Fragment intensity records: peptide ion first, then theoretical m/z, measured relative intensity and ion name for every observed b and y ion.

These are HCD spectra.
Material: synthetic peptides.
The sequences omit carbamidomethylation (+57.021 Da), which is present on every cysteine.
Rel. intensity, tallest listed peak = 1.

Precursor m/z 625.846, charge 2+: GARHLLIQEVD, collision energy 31
    134.0448, 0.08 [y1+]
    233.1132, 0.13 [y2+]
    268.1586, 0.02 [b5++]
    285.1670, 0.04 [b3+]
    324.7007, 0.13 [b6++]
    362.1558, 0.02 [y3+]
    381.2427, 0.12 [b7++]
    422.2259, 0.04 [b4+]
    445.2720, 0.51 [b8++]
    490.2144, 0.05 [y4+]
    509.7932, 1.00 [b9++]
    535.3099, 0.14 [b5+]
    559.3275, 0.14 [b10++]
    603.2985, 0.01 [y5+]
    648.3940, 0.32 [b6+]
    761.4781, 0.37 [b7+]
    889.5366, 0.14 [b8+]
    1018.5792, 0.15 [b9+]

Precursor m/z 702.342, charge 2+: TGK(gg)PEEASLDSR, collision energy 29
    262.1510, 0.13 [y2+]
    377.1779, 0.01 [y3+]
    401.2143, 0.59 [b3+]
    490.2620, 0.01 [y4+]
    502.2382, 0.05 [y9++]
    577.2940, 0.03 [y5+]
    623.3071, 0.11 [y10++]
    627.3097, 0.01 [b5+]
    648.3311, 0.05 [y6+]
    756.3522, 0.01 [b6+]
    777.3737, 0.04 [y7+]
    827.3893, 0.01 [b7+]
    906.4163, 0.03 [y8+]
    1003.4691, 1.00 [y9+]
    1142.5323, 0.01 [b10+]

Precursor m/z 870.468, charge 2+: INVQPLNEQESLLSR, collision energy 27
    175.1190, 0.02 [y1+]
    228.1343, 0.42 [b2+]
    262.1510, 0.05 [y2+]
    327.2027, 0.21 [b3+]
    375.2350, 0.04 [y3+]
    455.2613, 0.10 [b4+]
    488.3191, 0.01 [y4+]
    575.3511, 0.04 [y5+]
    643.3409, 0.25 [y11++]
    704.3937, 0.03 [y6+]
    707.3702, 0.06 [y12++]
    756.9045, 0.02 [y13++]
    832.4523, 0.05 [y7+]
    961.4949, 0.05 [y8+]
    1075.5378, 0.10 [y9+]
    1188.6219, 0.04 [y10+]
    1285.6747, 1.00 [y11+]
    1413.7333, 0.08 [y12+]
    1512.8016, 0.03 [y13+]

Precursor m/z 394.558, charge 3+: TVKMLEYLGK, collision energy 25
    147.1128, 0.27 [y1+]
    159.1128, 0.05 [y3++]
    201.1234, 0.29 [b2+]
    204.1343, 0.94 [y2+]
    230.6330, 0.06 [b4++]
    240.6445, 0.18 [y4++]
    287.1751, 0.02 [b5++]
    317.2183, 0.72 [y3+]
    329.2183, 0.09 [b3+]
    351.6964, 0.06 [b6++]
    361.7078, 0.01 [y6++]
    460.2588, 0.31 [b4+]
    480.2816, 1.00 [y4+]
    491.2755, 0.99 [y8++]
    540.8098, 0.30 [y9++]
    573.3429, 0.23 [b5+]
    609.3243, 0.40 [y5+]
    702.3855, 0.23 [b6+]
    722.4083, 0.28 [y6+]
    853.4488, 0.41 [y7+]
    865.4488, 0.07 [b7+]

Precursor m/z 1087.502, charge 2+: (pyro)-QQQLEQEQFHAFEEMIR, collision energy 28
    175.1190, 0.26 [y1+]
    240.0979, 0.13 [b2+]
    288.2030, 0.09 [y2+]
    368.1565, 1.00 [b3+]
    419.2435, 0.17 [y3+]
    481.2405, 0.49 [b4+]
    548.2861, 0.21 [y4+]
    610.2831, 0.30 [b5+]
    654.3137, 0.02 [y10++]
    677.3287, 0.17 [y5+]
    718.8350, 0.04 [y11++]
    738.3417, 0.06 [b6+]
    782.8643, 0.12 [y12++]
    824.3971, 0.36 [y6+]
    847.3856, 0.10 [y13++]
    867.3843, 0.16 [b7+]
    878.3841, 0.01 [b14++]
    895.4342, 0.50 [y7+]
    903.9276, 0.10 [y14++]
    967.9569, 0.04 [y15++]
    995.4429, 0.02 [b8+]
    1032.4932, 0.50 [y8+]
    1142.5112, 0.11 [b9+]
    1179.5615, 0.26 [y9+]
    1279.5702, 0.13 [b10+]
    1307.6201, 0.19 [y10+]
    1350.6073, 0.10 [b11+]
    1436.6627, 0.14 [y11+]
    1497.6757, 0.05 [b12+]
    1564.7213, 0.10 [y12+]
    1626.7183, 0.03 [b13+]
    1693.7639, 0.07 [y13+]
    1755.7609, 0.02 [b14+]
    1806.8479, 0.01 [y14+]
    1886.8014, 0.01 [b15+]
    1999.8855, 0.02 [b16+]

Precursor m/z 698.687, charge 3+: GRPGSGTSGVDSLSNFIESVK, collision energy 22
    147.1128, 0.12 [y1+]
    333.2133, 0.12 [y3+]
    428.7172, 0.31 [b10++]
    462.2558, 0.16 [y4+]
    486.2307, 0.22 [b11++]
    529.7467, 0.31 [b12++]
    575.3399, 0.12 [y5+]
    586.2888, 0.62 [b13++]
    619.8168, 0.03 [y11++]
    629.8047, 0.19 [b14++]
    686.8262, 0.09 [b15++]
    697.8618, 0.09 [y13++]
    700.3373, 0.06 [b8+]
    722.4083, 0.12 [y6+]
    757.3588, 0.12 [b9+]
    760.3604, 0.22 [b16++]
    816.9025, 0.09 [b17++]
    836.4512, 0.28 [y7+]
    856.4272, 0.19 [b10+]
    881.4238, 0.12 [b18++]
    923.4833, 1.00 [y8+]
    924.9398, 0.03 [b19++]
    940.9655, 0.06 [y19++]
    971.4541, 0.09 [b11+]
    974.4739, 0.09 [b20++]
    1036.5674, 0.12 [y9+]
    1058.4861, 0.09 [b12+]
    1123.5994, 0.12 [y10+]
    1238.6263, 0.22 [y11+]

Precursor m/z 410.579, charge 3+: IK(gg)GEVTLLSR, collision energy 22
    175.1190, 0.04 [y1+]
    188.1212, 0.05 [y3++]
    244.6632, 0.11 [y4++]
    262.1510, 0.29 [y2+]
    271.6503, 0.01 [b4++]
    295.1870, 0.09 [y5++]
    321.1845, 0.01 [b5++]
    356.2292, 0.03 [b2+]
    371.7083, 0.13 [b6++]
    375.2350, 1.00 [y3+]
    428.2504, 0.01 [b7++]
    488.3191, 0.60 [y4+]
    542.2933, 0.20 [b4+]
    558.8222, 0.01 [y9++]
    589.3668, 0.25 [y5+]
    641.3617, 0.41 [b5+]
    742.4094, 0.33 [b6+]
    855.4935, 0.12 [b7+]